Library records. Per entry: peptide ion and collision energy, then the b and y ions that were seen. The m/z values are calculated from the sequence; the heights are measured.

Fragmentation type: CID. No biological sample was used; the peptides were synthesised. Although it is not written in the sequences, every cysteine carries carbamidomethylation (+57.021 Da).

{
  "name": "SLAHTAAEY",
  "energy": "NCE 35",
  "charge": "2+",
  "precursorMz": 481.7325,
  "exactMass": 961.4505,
  "mz": [182.0812, 201.1234, 311.1237, 326.6743, 381.6745, 382.1609, 391.1956, 409.2194, 438.2165, 453.1980, 510.2671, 554.2457, 581.3042, 652.3413, 762.3417, 781.3839],
  "intensity": [48, 5, 6, 2, 25, 11, 23, 2, 18, 3, 1, 1, 9, 24, 12, 100],
  "ion": ["y1", "b2", "y2", "b7²⁺", "y7²⁺", "y3", "b8²⁺", "b4", "y8²⁺", "y4", "b5", "y5", "b6", "b7", "y7", "b8"]
}

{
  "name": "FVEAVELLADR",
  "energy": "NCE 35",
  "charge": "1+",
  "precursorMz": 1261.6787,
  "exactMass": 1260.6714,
  "mz": [447.2238, 474.2671, 546.2922, 587.3511, 675.3348, 716.3937, 788.4189, 815.4622, 886.4993, 901.5029, 972.5400, 1015.5419, 1087.5670, 1114.6102],
  "intensity": [4, 4, 3, 45, 8, 6, 14, 6, 100, 14, 10, 6, 4, 8],
  "ion": ["b4", "y4", "b5", "y5", "b6", "y6", "b7", "y7", "y8", "b8", "b9", "y9", "b10", "y10"]
}

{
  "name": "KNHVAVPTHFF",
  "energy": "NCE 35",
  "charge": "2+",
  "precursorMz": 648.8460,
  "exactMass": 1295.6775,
  "mz": [243.1452, 313.1547, 324.6606, 325.1927, 380.2041, 409.7134, 450.2136, 459.2476, 479.2725, 492.7723, 527.7771, 550.3096, 551.2612, 566.3065, 584.7985, 746.4308, 747.3824, 818.4196, 847.4785, 917.4880, 984.5374, 1054.5469, 1168.5898],
  "intensity": [7, 13, 3, 1, 7, 2, 33, 1, 29, 45, 17, 19, 12, 100, 49, 3, 23, 44, 10, 18, 20, 17, 6],
  "ion": ["b2", "y2", "y5²⁺", "b6²⁺", "b3", "y7²⁺", "y3", "y8²⁺", "b4", "b9²⁺", "y9²⁺", "b5", "y4", "b10²⁺", "y10²⁺", "b7", "y6", "y7", "b8", "y8", "b9", "y9", "y10"]
}

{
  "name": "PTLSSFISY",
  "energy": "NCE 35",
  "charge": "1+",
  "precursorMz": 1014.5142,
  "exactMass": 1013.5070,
  "mz": [312.1918, 382.1973, 399.2238, 486.2558, 529.2657, 616.2977, 633.3243, 703.3297, 746.4083, 816.4138, 833.4404],
  "intensity": [5, 2, 21, 13, 2, 4, 65, 5, 100, 9, 59],
  "ion": ["b3", "y3", "b4", "b5", "y4", "y5", "b6", "y6", "b7", "y7", "b8"]
}

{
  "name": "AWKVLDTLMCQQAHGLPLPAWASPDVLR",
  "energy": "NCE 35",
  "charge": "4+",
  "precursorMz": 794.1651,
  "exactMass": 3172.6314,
  "mz": [258.1237, 300.1792, 343.6952, 379.2138, 387.2714, 464.2686, 472.2534, 502.2984, 529.7888, 556.2984, 567.3141, 598.3712, 599.3511, 609.8041, 618.3114, 650.6624, 652.6865, 661.3668, 673.8334, 686.3832, 688.3570, 706.0301, 713.3981, 717.9088, 720.7079, 737.8627, 744.3870, 746.4196, 749.7102, 757.4203, 773.3812, 806.4134, 814.4457, 814.9490, 821.0875, 830.0925, 841.9107, 850.4676, 859.1031, 859.4298, 870.4214, 891.4540, 897.1245, 914.4968, 926.9635, 927.5298, 930.1473, 943.4996, 962.8192, 972.8456, 975.4899, 978.5261, 1000.5139, 1014.5367, 1032.0319, 1034.8721, 1058.5703, 1080.5582, 1111.5895, 1116.0768, 1180.6038, 1209.1165, 1244.6350, 1288.6410],
  "intensity": [1, 2, 2, 2, 3, 1, 6, 2, 1, 19, 2, 2, 34, 3, 4, 7, 3, 4, 2, 56, 10, 2, 8, 3, 4, 2, 12, 3, 5, 35, 5, 15, 1, 5, 4, 39, 2, 2, 13, 12, 4, 2, 2, 3, 46, 23, 5, 14, 3, 4, 3, 4, 3, 5, 100, 3, 2, 1, 4, 84, 6, 4, 2, 3],
  "ion": ["b2", "y5²⁺", "y6²⁺", "y7²⁺", "y3", "b8²⁺", "y8²⁺", "y4", "b9²⁺", "y10²⁺", "y16³⁺", "b5", "y5", "b10²⁺", "b16³⁺", "b17³⁺", "y18³⁺", "y12²⁺", "b11²⁺", "y6", "b18³⁺", "y19³⁺", "b6", "y13²⁺", "b19³⁺", "b12²⁺", "b20³⁺", "y14²⁺", "y20³⁺", "y7", "b13²⁺", "b21³⁺", "b7", "y15²⁺", "y22³⁺", "b22³⁺", "b14²⁺", "y16²⁺", "b23³⁺", "y23³⁺", "b15²⁺", "b24³⁺", "y24³⁺", "y17²⁺", "b16²⁺", "b8", "y25³⁺", "y8", "b26³⁺", "y26³⁺", "b17²⁺", "y18²⁺", "b27³⁺", "y9", "b18²⁺", "y27³⁺", "b9", "b19²⁺", "y10", "b20²⁺", "y21²⁺", "b21²⁺", "b22²⁺", "y23²⁺"]
}

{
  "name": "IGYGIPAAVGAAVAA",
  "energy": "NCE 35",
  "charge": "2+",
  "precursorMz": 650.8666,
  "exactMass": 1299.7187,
  "mz": [260.1605, 331.1976, 391.1976, 402.2347, 459.2562, 504.2816, 558.3246, 601.3344, 629.3617, 672.3715, 743.4086, 797.4516, 842.4771, 899.4985, 910.5356, 967.5571, 970.5356, 1041.5728, 1140.6411],
  "intensity": [3, 3, 7, 3, 23, 63, 13, 3, 8, 4, 16, 100, 49, 3, 1, 1, 9, 16, 33],
  "ion": ["y3", "y4", "b4", "y5", "y6", "b5", "y7", "b6", "y8", "b7", "b8", "y10", "b9", "b10", "y11", "y12", "b11", "b12", "b13"]
}

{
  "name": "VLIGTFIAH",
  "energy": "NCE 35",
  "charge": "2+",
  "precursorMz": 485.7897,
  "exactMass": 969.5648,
  "mz": [156.0768, 213.1598, 227.1139, 326.2438, 340.1979, 379.7134, 383.2653, 436.2554, 588.3140, 631.3813, 645.3355, 744.4655, 758.4196, 871.5036],
  "intensity": [1, 51, 3, 13, 3, 16, 4, 5, 8, 2, 48, 1, 100, 2],
  "ion": ["y1", "b2", "y2", "b3", "y3", "y7²⁺", "b4", "y8²⁺", "y5", "b6", "y6", "b7", "y7", "y8"]
}

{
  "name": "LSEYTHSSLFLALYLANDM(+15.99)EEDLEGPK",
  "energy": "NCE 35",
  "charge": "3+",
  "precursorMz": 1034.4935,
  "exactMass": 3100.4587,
  "mz": [301.1870, 330.1660, 409.6876, 430.2296, 458.7166, 493.2293, 509.7456, 532.2343, 543.3137, 583.2798, 589.7477, 594.2770, 639.8219, 646.7692, 658.3406, 675.3405, 682.2877, 731.3359, 738.8298, 787.3832, 813.4141, 818.3679, 820.3615, 869.9562, 876.9034, 905.4000, 912.4220, 916.4258, 962.4962, 968.9641, 1018.4840, 1020.0096, 1063.4612, 1093.5273, 1158.0487, 1165.5524, 1178.4882, 1186.0723, 1222.5699, 1254.6018, 1278.6365, 1280.0834, 1292.5311, 1305.1256, 1336.6255, 1349.6736, 1363.5682, 1386.6572, 1401.1467, 1429.6575, 1451.1786, 1462.7577, 1476.6522, 1478.1838, 1494.6946, 1625.8210, 1639.7156, 1738.9050, 1809.9421],
  "intensity": [12, 2, 5, 15, 8, 2, 5, 10, 15, 5, 5, 5, 2, 5, 25, 43, 20, 43, 15, 32, 90, 12, 22, 75, 15, 43, 18, 27, 27, 20, 25, 22, 40, 15, 18, 10, 58, 12, 45, 10, 25, 25, 90, 8, 45, 30, 65, 5, 100, 32, 5, 32, 25, 22, 5, 18, 8, 10, 2],
  "ion": ["y3", "b3", "b7²⁺", "y4", "y8²⁺", "b4", "b9²⁺", "y9²⁺", "y5", "b10²⁺", "y10²⁺", "b5", "b11²⁺", "y11²⁺", "y6", "b12²⁺", "y12²⁺", "b6", "y13²⁺", "y7", "b14²⁺", "b7", "y14²⁺", "b15²⁺", "y15²⁺", "b8", "y16²⁺", "y8", "b17²⁺", "y17²⁺", "b9", "b18²⁺", "y9", "b19²⁺", "b20²⁺", "b10", "y10", "y21²⁺", "b21²⁺", "y22²⁺", "b11", "b22²⁺", "y11", "y23²⁺", "b23²⁺", "b12", "y12", "y24²⁺", "b24²⁺", "b25²⁺", "y25²⁺", "b13", "y13", "b26²⁺", "y26²⁺", "b14", "y14", "b15", "b16"]
}

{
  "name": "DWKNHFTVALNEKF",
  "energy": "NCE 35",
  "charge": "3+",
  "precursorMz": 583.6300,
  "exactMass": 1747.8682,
  "mz": [166.0863, 272.6294, 294.1812, 302.1135, 325.6790, 341.1588, 361.1976, 410.7318, 414.6930, 423.2238, 430.2085, 461.2556, 465.2169, 514.7510, 534.7899, 537.2667, 544.2514, 550.2696, 603.3193, 606.8116, 650.3508, 660.3408, 663.8331, 681.3104, 721.3879, 724.3882, 728.3544, 792.4019, 817.4279, 820.4564, 828.3787, 921.5040, 929.4265, 1028.4949, 1068.5724, 1099.5320, 1212.6160],
  "intensity": [5, 2, 13, 29, 5, 13, 4, 4, 36, 9, 4, 5, 49, 24, 40, 44, 7, 42, 5, 20, 56, 25, 13, 49, 95, 89, 93, 100, 4, 67, 7, 78, 4, 7, 5, 4, 4],
  "ion": ["y1", "b4²⁺", "y2", "b2", "y5²⁺", "b5²⁺", "y6²⁺", "y7²⁺", "b6²⁺", "y3", "b3", "y8²⁺", "b7²⁺", "b8²⁺", "y9²⁺", "y4", "b4", "b9²⁺", "y10²⁺", "b10²⁺", "y5", "y11²⁺", "b11²⁺", "b5", "y6", "y12²⁺", "b12²⁺", "b13²⁺", "y13²⁺", "y7", "b6", "y8", "b7", "b8", "y9", "b9", "b10"]
}

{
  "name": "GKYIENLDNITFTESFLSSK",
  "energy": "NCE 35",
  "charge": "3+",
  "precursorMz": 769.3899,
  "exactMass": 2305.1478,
  "mz": [234.1448, 321.1768, 399.2056, 434.2609, 449.7295, 462.2711, 523.2637, 524.2589, 573.7875, 580.8010, 581.3293, 591.3137, 630.3295, 631.3248, 668.3614, 687.3510, 705.3566, 744.8644, 755.3828, 797.4039, 801.4065, 818.4407, 819.9041, 858.4280, 863.4202, 898.4517, 922.9493, 933.4677, 936.9543, 979.4913, 993.4964, 1037.0125, 1045.5200, 1047.5105, 1061.0229, 1080.5284, 1146.5677, 1160.5946, 1259.6519, 1261.6423, 1408.7107],
  "intensity": [5, 42, 1, 20, 8, 9, 21, 11, 14, 21, 60, 14, 6, 52, 58, 17, 44, 7, 42, 57, 9, 9, 18, 3, 28, 91, 5, 10, 29, 8, 100, 18, 72, 38, 4, 6, 74, 33, 3, 17, 3],
  "ion": ["y2", "y3", "y7²⁺", "y4", "y8²⁺", "b4", "y9²⁺", "b9²⁺", "y10²⁺", "b10²⁺", "y5", "b5", "y11²⁺", "b11²⁺", "y6", "y12²⁺", "b6", "y13²⁺", "b13²⁺", "y7", "y14²⁺", "b7", "b14²⁺", "y15²⁺", "b15²⁺", "y8", "y16²⁺", "b8", "b16²⁺", "y17²⁺", "b17²⁺", "b18²⁺", "y9", "b9", "y18²⁺", "b19²⁺", "y10", "b10", "y11", "b11", "b12"]
}

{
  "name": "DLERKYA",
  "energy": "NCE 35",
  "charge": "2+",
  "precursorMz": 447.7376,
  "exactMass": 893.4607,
  "mz": [229.1183, 253.1183, 269.1608, 333.6821, 358.1609, 381.2133, 390.2242, 403.2138, 514.2620, 537.3143, 642.3569, 666.3569],
  "intensity": [12, 21, 4, 10, 4, 7, 100, 84, 4, 25, 43, 24],
  "ion": ["b2", "y2", "y4²⁺", "y5²⁺", "b3", "y3", "y6²⁺", "b6²⁺", "b4", "y4", "b5", "y5"]
}

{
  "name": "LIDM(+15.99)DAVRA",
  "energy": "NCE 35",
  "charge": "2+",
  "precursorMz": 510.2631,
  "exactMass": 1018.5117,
  "mz": [227.1754, 246.1561, 339.6656, 342.2024, 345.2245, 397.1791, 416.2616, 453.7211, 465.7393, 489.2378, 531.2885, 604.2647, 675.3018, 678.3239, 774.3702, 793.3509, 906.4349],
  "intensity": [14, 13, 1, 5, 7, 18, 7, 16, 40, 13, 7, 4, 5, 12, 11, 100, 3],
  "ion": ["b2", "y2", "y6²⁺", "b3", "y3", "y7²⁺", "y4", "y8²⁺", "b8²⁺", "b4", "y5", "b5", "b6", "y6", "b7", "y7", "y8"]
}

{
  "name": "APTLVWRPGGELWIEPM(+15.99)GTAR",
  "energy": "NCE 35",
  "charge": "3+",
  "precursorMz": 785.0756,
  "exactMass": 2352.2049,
  "mz": [270.1448, 324.6603, 347.2037, 383.2289, 389.1816, 404.2252, 412.7425, 445.7237, 461.2689, 482.2973, 489.7796, 518.2903, 538.7633, 551.2606, 582.8116, 595.3054, 639.3537, 648.3134, 659.8267, 668.3766, 688.3373, 732.3933, 765.3745, 777.3560, 824.4777, 843.4250, 853.4567, 890.4400, 901.9830, 921.5305, 936.4647, 975.5007, 978.5519, 985.9989, 1004.0115, 1035.5735, 1042.5409, 1054.5353, 1076.5193, 1090.0538, 1093.0648, 1141.5912, 1164.6160, 1189.6034, 1277.7001, 1463.7794, 1576.8634, 1705.9060],
  "intensity": [5, 7, 5, 14, 6, 5, 9, 6, 3, 21, 3, 3, 22, 5, 7, 7, 29, 93, 5, 20, 9, 51, 53, 83, 30, 29, 55, 49, 5, 3, 100, 6, 3, 31, 8, 9, 30, 12, 55, 5, 21, 6, 8, 2, 12, 3, 2, 2],
  "ion": ["b3", "y6²⁺", "y3", "b4", "y7²⁺", "y4", "b7²⁺", "y8²⁺", "b8²⁺", "b5", "b9²⁺", "b10²⁺", "y9²⁺", "y5", "b11²⁺", "y10²⁺", "b12²⁺", "y6", "y11²⁺", "b6", "y12²⁺", "b13²⁺", "y14²⁺", "y7", "b7", "y15²⁺", "b15²⁺", "y8", "b16²⁺", "b8", "y16²⁺", "b17²⁺", "b9", "y17²⁺", "b18²⁺", "b10", "y18²⁺", "b19²⁺", "y9", "b20²⁺", "y19²⁺", "y20²⁺", "b11", "y10", "b12", "b13", "b14", "b15"]
}

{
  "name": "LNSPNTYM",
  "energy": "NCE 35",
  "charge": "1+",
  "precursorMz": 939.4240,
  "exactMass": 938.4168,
  "mz": [313.1216, 414.1693, 526.2620, 528.2123, 625.2650, 627.3097, 712.2971, 790.3730, 826.3400],
  "intensity": [6, 3, 4, 3, 88, 15, 68, 100, 1],
  "ion": ["y2", "y3", "b5", "y4", "y5", "b6", "y6", "b7", "y7"]
}